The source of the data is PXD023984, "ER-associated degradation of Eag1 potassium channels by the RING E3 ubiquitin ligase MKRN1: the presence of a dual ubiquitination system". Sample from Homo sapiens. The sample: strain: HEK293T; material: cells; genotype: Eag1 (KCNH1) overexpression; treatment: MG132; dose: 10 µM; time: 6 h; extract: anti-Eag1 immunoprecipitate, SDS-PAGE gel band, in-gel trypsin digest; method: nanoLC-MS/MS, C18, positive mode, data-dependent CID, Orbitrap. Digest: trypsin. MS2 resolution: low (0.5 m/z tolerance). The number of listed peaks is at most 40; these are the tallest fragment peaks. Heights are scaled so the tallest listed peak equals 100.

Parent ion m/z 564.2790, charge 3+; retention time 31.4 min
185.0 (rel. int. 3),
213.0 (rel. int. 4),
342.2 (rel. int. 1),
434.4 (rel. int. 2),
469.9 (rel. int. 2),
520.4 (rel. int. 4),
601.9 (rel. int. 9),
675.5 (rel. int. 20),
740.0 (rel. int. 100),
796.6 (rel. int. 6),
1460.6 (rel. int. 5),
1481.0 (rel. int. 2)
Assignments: 434.4 (y7^2+), 520.4 (y9^2+ +TA), 601.9 (y10^2+ +Y), 675.5 (y11^2+ +F), 740.0 (y12^2+ +E), 796.6 (y13^2+ +L), 213.0 (b2 +VL), 342.2 (b3 +E), 1460.6 (y12-H2O), 185.0 (a2)
What it could be:
1) VLEFYTAFSHSFSR: confident
PTMs: none | Elemental formula: C80H111N19O22 | Neutral mass: 1689.815 Da | Residues whose order the peaks leave open: T6-A7, F8-R14